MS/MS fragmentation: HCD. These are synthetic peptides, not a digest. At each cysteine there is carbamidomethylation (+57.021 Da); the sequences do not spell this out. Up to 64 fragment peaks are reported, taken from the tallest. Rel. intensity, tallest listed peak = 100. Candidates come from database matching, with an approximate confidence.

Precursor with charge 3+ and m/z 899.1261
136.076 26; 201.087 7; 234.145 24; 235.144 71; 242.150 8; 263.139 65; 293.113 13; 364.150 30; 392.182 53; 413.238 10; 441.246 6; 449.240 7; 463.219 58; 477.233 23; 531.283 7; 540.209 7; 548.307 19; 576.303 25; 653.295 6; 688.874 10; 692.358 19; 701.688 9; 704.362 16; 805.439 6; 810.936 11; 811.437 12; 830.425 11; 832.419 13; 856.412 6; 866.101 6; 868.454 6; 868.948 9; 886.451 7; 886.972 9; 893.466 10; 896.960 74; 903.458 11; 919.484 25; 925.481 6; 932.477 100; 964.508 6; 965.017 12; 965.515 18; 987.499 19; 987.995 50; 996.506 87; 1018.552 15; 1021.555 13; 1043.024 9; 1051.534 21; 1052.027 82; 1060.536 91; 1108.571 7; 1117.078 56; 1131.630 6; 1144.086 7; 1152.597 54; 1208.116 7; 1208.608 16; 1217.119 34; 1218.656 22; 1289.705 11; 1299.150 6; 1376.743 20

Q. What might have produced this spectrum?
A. VYEALQQAGDMLSASLVNISKQDSK (99%)

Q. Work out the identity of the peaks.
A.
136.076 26 imm Y; 201.087 7 internal-EA; 234.145 24 y2; 235.144 71 a2; 242.150 8 internal-LQ; 263.139 65 b2; 293.113 13 internal-YE; 364.150 30 internal-YEA; 392.182 53 b3; 413.238 10 ?; 441.246 6 internal-ALQQ; 449.240 7 ?; 463.219 58 b4; 477.233 23 y4; 531.283 7 ?; 540.209 7 ?; 548.307 19 a5; 576.303 25 b5; 653.295 6 ?; 688.874 10 y13 2+; 692.358 19 y6; 701.688 9 ?; 704.362 16 b6; 805.439 6 y7; 810.936 11 y15 2+; 811.437 12 y15 2+ 13C; 830.425 11 ?; 832.419 13 b7; 856.412 6 ?; 866.101 6 y24 3+; 868.454 6 y16 2+; 868.948 9 y16 2+ 13C; 886.451 7 ?; 886.972 9 ?; 893.466 10 ?; 896.960 74 y17 2+; 903.458 11 b8; 919.484 25 y8; 925.481 6 ?; 932.477 100 y18 2+; 964.508 6 ?; 965.017 12 ?; 965.515 18 ?; 987.499 19 y19-H2O 2+; 987.995 50 y19-NH3 2+; 996.506 87 y19 2+; 1018.552 15 y9; 1021.555 13 ?; 1043.024 9 ?; 1051.534 21 y20-H2O 2+; 1052.027 82 y20-NH3 2+; 1060.536 91 y20 2+; 1108.571 7 y21-NH3 2+; 1117.078 56 y21 2+; 1131.630 6 y10; 1144.086 7 y22-NH3 2+; 1152.597 54 y22 2+; 1208.116 7 y23-H2O 2+; 1208.608 16 y23-NH3 2+; 1217.119 34 y23 2+; 1218.656 22 ?; 1289.705 11 y12; 1299.150 6 ?; 1376.743 20 y13